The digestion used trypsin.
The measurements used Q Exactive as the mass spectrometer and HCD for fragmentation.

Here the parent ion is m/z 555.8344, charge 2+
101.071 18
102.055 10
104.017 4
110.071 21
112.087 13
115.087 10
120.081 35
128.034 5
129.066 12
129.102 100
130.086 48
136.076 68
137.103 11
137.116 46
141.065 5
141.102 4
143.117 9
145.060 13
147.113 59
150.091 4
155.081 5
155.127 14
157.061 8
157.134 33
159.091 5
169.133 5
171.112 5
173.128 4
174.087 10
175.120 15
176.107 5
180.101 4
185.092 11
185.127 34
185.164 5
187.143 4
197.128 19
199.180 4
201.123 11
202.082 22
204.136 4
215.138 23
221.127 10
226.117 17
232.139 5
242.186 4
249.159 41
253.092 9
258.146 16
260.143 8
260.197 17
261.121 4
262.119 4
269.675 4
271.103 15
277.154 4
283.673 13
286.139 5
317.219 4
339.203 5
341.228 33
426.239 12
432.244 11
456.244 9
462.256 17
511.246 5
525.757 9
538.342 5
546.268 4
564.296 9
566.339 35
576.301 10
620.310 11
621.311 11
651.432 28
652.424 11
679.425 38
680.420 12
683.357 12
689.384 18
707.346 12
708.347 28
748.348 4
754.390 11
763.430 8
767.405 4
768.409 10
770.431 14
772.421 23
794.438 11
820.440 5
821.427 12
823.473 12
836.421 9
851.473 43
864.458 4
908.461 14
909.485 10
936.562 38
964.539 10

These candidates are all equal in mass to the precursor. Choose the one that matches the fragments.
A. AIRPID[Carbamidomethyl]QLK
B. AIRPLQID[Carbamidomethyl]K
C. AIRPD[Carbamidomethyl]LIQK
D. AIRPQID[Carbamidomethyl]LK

Choice D (AIRPQID[Carbamidomethyl]LK). Totals of matched b and y ions: 8 for A, 7 for B, 5 for C and 11 for D.

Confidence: probable
Matched peaks: 147.113 is y1 | 260.197 is y2 | 432.244 is y3 | 770.431 is y6 | 185.127 is b2 | 341.228 is b3 | 566.339 is b5 | 283.673 is b5^2 | 679.425 is b6 | 851.473 is b7 | 426.239 is b7^2 | 129.102 is y1-H2O | 130.086 is y1-NH3 | 242.186 is y2-H2O | 157.134 is a2 | 538.342 is a5 | 651.432 is a6 | 823.473 is a7 | 339.203 is PQI internal | 511.246 is PQID[Carbamidomethyl] internal | 101.071 is imm Q | 112.087 is imm R-NH3